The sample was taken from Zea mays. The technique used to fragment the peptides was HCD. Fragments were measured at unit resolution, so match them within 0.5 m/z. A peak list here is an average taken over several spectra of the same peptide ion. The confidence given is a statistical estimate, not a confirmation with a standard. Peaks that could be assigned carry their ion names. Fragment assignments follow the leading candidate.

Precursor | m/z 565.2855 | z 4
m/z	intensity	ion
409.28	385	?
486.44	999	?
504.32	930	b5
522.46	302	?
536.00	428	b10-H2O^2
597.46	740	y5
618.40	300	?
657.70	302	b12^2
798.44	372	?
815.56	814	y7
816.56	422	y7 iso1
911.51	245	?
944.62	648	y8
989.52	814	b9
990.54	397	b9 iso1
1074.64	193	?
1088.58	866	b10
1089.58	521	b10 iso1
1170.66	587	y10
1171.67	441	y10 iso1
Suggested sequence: HTGHAIQEDVPEEFASHILK
Match confidence: 90%
Could also be: none in contention
PTMs: none
Monoisotopic mass: 2257.1127 Da
Matched intensity: 74%
Order taken from the database: H1-A5, I6-D9, P11-E12, F14-A15, S16-K20